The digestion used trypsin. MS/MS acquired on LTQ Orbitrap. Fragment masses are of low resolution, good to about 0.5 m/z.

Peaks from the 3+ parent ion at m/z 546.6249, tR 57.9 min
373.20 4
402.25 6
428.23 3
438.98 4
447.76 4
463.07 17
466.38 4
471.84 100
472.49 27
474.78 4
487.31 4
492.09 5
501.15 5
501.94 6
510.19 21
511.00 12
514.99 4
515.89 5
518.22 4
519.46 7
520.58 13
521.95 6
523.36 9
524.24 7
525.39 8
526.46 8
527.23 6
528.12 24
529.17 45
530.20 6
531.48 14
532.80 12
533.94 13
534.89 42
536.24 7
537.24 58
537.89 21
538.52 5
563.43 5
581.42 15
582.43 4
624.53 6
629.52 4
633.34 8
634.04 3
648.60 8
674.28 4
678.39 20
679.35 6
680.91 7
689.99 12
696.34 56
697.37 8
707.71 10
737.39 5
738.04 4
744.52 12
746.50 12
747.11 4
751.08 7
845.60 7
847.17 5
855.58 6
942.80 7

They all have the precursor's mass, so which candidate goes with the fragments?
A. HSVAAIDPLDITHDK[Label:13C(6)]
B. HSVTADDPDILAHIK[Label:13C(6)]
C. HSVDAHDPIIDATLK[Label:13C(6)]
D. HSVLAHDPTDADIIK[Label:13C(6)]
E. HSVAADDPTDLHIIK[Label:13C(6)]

The answer is HSVAADDPTDLHIIK[Label:13C(6)], option E. Tally of matched b and y ions: 7 for A, 5 for B, 4 for C, 3 for D and 14 for E.

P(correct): 99%
Matched peaks: 471.84 y_8++, 696.34 b_7+, 529.17 y_9++, 581.42 b_6+, 520.58 y_9-H2O++, 744.52 y_6+, 707.71 y_13++, 697.37 b_7+ M+1, 845.60 y_7+, 751.08 y_14++, 466.38 b_5+, 629.52 y_5+, 582.43 b_6+ M+1